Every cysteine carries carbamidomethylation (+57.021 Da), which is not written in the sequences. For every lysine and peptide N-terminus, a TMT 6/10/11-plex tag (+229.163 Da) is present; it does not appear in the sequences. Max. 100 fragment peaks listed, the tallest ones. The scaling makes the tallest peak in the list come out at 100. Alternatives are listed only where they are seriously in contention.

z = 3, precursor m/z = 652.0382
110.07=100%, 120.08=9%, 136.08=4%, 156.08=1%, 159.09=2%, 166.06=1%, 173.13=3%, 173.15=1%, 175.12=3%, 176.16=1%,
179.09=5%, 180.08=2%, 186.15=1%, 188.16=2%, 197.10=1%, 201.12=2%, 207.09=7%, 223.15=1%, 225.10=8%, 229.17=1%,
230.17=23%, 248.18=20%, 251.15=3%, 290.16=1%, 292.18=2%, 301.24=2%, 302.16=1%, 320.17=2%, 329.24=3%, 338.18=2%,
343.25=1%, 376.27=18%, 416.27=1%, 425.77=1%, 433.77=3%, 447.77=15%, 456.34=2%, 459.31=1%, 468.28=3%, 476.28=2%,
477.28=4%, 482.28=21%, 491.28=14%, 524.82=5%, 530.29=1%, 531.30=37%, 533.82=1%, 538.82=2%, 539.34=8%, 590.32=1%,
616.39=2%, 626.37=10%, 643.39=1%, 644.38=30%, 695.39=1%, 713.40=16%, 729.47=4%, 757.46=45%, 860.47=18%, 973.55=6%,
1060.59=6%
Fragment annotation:
110.07,imm H
757.46,b5
531.30,b3
644.38,b4
230.17,intact tag
482.28,b7-18^2
860.47,y5
376.27,y1
713.40,y4
447.77,b6^2
491.28,b7^2
626.37,y3
120.08,imm F
539.34,y2
225.10,int HS
207.09,int HS-18
1060.59,y7
973.55,y6
729.47,a5
136.08,imm Y
173.13,int SI-28
329.24,b1
251.15,int LH
320.17,int LHS-18
201.12,int SI
538.82,b8-18^2
616.39,a4
338.18,int LHS
301.24,a1
197.10,int HS-28
223.15,int LH-28
695.39,y4-18
416.27,b2
590.32,y8-18^2
Peptide matches:
- VSDILHSIFSSYK	0.99
Mods: only the fixed ones; Formula: C85[13C]8H146N18[15N]2O25; Calculated monoisotopic mass: 1953.0977 Da; Precursor mass error: -2.5 ppm; Neutral mass: 1953.093 Da; Order taken from the database: none

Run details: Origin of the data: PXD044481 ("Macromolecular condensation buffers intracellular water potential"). The sample was sourced from Mus musculus. Experimental condition: material: primary lung fibroblasts; tmt channels: control, hypoosmotic, hyperosmotic, low temperature, high temperature (duplicates) mixed in one run. The peptides come from proteins digested with trypsin. For these measurements the instrument was Q Exactive and fragmentation was done by HCD.